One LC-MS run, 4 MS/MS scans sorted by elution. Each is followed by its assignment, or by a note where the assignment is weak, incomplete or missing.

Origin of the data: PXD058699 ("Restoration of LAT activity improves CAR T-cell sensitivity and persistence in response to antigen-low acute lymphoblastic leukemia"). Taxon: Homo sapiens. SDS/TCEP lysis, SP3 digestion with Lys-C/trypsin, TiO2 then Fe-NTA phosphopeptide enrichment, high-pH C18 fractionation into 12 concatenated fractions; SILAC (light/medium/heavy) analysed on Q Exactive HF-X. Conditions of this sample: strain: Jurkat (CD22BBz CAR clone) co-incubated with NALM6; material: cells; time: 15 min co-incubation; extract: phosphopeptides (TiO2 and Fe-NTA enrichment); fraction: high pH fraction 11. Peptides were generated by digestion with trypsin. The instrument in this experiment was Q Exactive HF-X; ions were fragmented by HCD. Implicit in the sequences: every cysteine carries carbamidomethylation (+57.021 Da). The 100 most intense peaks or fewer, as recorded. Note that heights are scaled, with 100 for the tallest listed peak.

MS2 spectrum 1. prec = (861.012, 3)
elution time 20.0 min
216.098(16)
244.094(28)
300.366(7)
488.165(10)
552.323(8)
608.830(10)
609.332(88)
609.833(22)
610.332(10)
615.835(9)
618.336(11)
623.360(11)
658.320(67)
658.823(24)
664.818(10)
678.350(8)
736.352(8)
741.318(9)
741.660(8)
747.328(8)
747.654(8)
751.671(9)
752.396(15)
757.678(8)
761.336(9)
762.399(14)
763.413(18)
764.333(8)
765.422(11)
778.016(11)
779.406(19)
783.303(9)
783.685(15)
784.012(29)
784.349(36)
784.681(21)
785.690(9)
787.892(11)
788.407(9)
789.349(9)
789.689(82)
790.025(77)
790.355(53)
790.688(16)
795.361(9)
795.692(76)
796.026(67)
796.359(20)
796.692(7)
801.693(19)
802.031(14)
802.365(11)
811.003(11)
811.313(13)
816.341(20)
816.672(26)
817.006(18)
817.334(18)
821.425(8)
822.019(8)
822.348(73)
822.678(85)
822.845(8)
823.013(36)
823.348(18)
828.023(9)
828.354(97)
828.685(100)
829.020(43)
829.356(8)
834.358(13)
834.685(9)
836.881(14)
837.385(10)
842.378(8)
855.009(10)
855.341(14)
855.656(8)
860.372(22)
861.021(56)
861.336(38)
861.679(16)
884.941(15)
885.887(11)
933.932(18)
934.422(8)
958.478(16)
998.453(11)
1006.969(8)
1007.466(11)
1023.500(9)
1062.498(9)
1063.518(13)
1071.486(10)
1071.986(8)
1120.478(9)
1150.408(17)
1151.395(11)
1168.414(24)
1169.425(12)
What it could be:
1. NEEDEGHSNSS[Phospho]PR[Label:13C(6)]HS[Phospho]EAATAQR[Label:13C(6)] (fairly confident)
2. NEEDEGHS[Phospho]NSSPR[Label:13C(6)]HS[Phospho]EAATAQR[Label:13C(6)] (doubtful)
Calculated monoisotopic mass: 2580.0066 Da
Organism: Homo sapiens
Observed mass: 2580.014 Da
Explained peaks (top candidate): y5 at 552.323, y6 at 623.360, y7 at 752.396, y11^2 at 658.320, b2 at 244.094, b4 at 488.165, y8-H3PO4 at 821.425, y9-H3PO4 at 958.478, y11-H3PO4^2 at 609.332, y13-H3PO4^2 at 736.352, y15-H3PO4^2 at 836.881, y17-H3PO4^2 at 933.932, y18-H3PO4^2 at 998.453, y20-H3PO4^2 at 1120.478, b11-H3PO4 at 1168.414, a2 at 216.098, prec-H3PO4^3 at 828.354, prec-H2O^3 at 855.009, y11-H3PO4^2 13C at 609.833, y11-H3PO4^2 13C2 at 610.332, y11^2 13C at 658.823, prec-H3PO4^3 13C at 828.685, prec-H3PO4^3 13C2 at 829.020, prec-H3PO4^3 13C3 at 829.356, y15-H3PO4^2 13C at 837.385, prec-H2O^3 13C at 855.341, b11-H3PO4 13C at 1169.425

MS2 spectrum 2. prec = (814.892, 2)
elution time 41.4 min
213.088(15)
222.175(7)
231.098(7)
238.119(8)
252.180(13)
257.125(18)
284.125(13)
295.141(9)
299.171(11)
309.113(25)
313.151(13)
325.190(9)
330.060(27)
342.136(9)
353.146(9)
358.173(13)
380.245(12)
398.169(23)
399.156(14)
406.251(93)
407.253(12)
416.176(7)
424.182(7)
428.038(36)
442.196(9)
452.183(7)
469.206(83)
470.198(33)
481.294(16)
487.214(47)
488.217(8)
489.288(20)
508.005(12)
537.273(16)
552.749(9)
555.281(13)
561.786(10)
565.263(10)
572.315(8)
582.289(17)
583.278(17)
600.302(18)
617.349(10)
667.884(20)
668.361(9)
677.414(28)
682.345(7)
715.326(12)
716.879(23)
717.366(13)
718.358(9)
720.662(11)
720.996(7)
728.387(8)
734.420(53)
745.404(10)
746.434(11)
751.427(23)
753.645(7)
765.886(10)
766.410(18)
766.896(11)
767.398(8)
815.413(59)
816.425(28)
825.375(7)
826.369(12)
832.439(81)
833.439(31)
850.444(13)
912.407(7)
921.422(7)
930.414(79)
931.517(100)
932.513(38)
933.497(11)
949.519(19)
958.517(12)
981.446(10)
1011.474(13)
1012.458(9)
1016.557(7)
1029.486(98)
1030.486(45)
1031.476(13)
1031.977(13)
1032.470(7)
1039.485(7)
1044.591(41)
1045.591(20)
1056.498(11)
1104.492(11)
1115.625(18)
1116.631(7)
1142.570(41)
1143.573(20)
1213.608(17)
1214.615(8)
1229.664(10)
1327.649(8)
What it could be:
1. ETANAIVSQQT[Phospho]PQR[Label:13C(6)] (confident)
Calculated monoisotopic mass: 1627.7662 Da
Organism: Homo sapiens
Observed mass: 1627.769 Da
Explained peaks: y3 at 406.251, y5 at 715.326, y7 at 930.414, y8 at 1029.486, y9 at 1142.570, y10 at 1213.608, y11 at 1327.649, b2 at 231.098, b4 at 416.176, b5 at 487.214, b6 at 600.302, y4-H3PO4 at 489.288, y5-H3PO4 at 617.349, y6-H3PO4 at 745.404, y6-H2O at 825.375, y7-H3PO4 at 832.439, y7-H2O at 912.407, y8-H3PO4 at 931.517, y8-H2O at 1011.474, y8-NH3 at 1012.458, y9-H3PO4 at 1044.591, y10-H3PO4 at 1115.625, y11-H3PO4 at 1229.664, b2-H2O at 213.088, b3-H2O at 284.125, b4-H2O at 398.169, b4-NH3 at 399.156, b5-H2O at 469.206, b6-H2O at 582.289, b6-NH3 at 583.278, b7-NH3 at 682.345, internal QQ at 257.125, internal NAI at 299.171, internal TANA at 358.173, y3 13C at 407.253, b5 13C at 488.217, y7-H3PO4 13C at 833.439, y8-H3PO4 13C at 932.513, y8 13C at 1030.486, y9-H3PO4 13C at 1045.591, y10-H3PO4 13C at 1116.631, y9 13C at 1143.573, y10 13C at 1214.615

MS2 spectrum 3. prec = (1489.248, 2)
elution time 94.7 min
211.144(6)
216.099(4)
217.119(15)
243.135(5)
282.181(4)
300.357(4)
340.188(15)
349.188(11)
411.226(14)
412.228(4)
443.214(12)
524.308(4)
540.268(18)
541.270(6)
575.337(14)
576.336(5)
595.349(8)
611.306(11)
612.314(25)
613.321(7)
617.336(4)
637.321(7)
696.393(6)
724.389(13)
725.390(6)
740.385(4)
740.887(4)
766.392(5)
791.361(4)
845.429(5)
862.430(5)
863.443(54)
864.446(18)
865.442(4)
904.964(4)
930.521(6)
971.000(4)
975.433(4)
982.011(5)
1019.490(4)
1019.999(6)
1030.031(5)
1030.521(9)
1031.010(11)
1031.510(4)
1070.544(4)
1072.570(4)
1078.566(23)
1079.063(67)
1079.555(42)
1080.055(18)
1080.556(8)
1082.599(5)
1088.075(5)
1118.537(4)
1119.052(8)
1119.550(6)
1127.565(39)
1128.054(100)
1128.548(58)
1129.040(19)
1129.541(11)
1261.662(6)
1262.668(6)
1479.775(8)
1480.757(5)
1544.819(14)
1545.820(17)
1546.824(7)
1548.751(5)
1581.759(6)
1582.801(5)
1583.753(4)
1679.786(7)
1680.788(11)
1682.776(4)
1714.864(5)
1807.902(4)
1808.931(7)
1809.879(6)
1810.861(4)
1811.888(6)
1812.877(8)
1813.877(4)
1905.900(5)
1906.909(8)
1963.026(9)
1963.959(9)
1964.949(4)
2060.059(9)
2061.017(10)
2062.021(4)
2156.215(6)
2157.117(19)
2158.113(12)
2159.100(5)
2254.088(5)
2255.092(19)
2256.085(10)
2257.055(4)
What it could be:
1. ALPLEAEPPPGPPS[Phospho]PSVTTEGQAVK[Label:2H(4)]PEPT (fairly confident)
Calculated monoisotopic mass: 2976.4671 Da
Organism: Homo sapiens
Observed mass: 2976.481 Da
Explained peaks: y2 at 217.119, y4 at 443.214, y5 at 575.337, y9 at 930.521, y12 at 1261.662, y15 at 1544.819, y18 at 1905.900, y22 at 2254.088, y22^2 at 1127.565, b3 at 282.181, b5 at 524.308, b6 at 595.349, b7 at 724.389, b11 at 1072.570, y21-H3PO4^2 at 1030.031, y22-H3PO4^2 at 1078.566, y22-H2O^2 at 1118.537, y22-NH3^2 at 1119.052, a7 at 696.393, internal PLE at 340.188, internal PPPG at 349.188, internal PLEA at 411.226, internal PLEAE at 540.268, internal PLEAEP at 637.321, internal PLEA 13C at 412.228, internal PLEAE 13C at 541.270, y5 13C at 576.336, b7 13C at 725.390, y22-NH3^2 13C at 1119.550, y12 13C at 1262.668, y15 13C at 1545.820, y15 13C2 at 1546.824, y18 13C at 1906.909

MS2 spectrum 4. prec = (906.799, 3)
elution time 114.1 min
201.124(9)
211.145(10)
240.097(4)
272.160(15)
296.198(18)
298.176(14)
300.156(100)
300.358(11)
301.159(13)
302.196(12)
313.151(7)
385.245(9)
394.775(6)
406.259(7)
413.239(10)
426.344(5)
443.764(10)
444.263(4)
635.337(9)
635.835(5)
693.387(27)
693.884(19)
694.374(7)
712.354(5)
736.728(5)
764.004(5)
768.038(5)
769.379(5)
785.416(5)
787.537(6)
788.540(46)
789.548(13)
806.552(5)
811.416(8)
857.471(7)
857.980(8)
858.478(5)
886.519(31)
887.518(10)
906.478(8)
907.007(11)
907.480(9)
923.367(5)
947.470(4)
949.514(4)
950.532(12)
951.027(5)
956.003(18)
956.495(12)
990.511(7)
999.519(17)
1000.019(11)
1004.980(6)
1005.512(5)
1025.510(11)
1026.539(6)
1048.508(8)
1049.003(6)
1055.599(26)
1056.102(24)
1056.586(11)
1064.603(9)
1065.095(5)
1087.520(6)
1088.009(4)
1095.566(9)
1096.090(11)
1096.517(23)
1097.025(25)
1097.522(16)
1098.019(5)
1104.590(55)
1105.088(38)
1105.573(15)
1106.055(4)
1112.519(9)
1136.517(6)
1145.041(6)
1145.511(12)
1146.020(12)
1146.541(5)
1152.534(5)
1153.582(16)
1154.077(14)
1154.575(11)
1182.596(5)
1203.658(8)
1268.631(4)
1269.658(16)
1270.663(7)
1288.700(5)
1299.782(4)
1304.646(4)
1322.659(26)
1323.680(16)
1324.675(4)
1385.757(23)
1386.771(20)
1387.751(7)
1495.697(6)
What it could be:
1. GELIPISPSTEVGGSGIGT[Phospho]PPS[Phospho]VLK[Label:2H(4)]R[Label:13C(6)] (leaning)
2. GELIPISPSTEVGGS[Phospho]GIGTPPS[Phospho]VLK[Label:2H(4)]R[Label:13C(6)] (doubtful)
Organism: Homo sapiens
Observed mass: 2717.375 Da
Explained peaks (top candidate): y3 at 426.344, y7 at 886.519, y7^2 at 443.764, y19^2 at 1004.980, y20^2 at 1048.508, y22^2 at 1153.582, b3 at 300.156, b4 at 413.239, y7-H3PO4 at 788.540, y7-H3PO4^2 at 394.775, y18-H2O^2 at 947.470, y19-H3PO4^2 at 956.003, y20-H3PO4^2 at 999.519, y22-H3PO4^2 at 1104.590, y25-NH3^2 at 1322.659, a3 at 272.160, a4 at 385.245, internal IS at 201.124, internal IP at 211.145, internal PIS at 298.176, b3 13C at 301.159, y7^2 13C at 444.263, y7-H3PO4 13C at 789.548, y7 13C at 887.518, y20-H3PO4^2 13C at 1000.019, y20^2 13C at 1049.003, y22-H3PO4^2 13C at 1105.088, y22^2 13C at 1154.077, y22^2 13C2 at 1154.575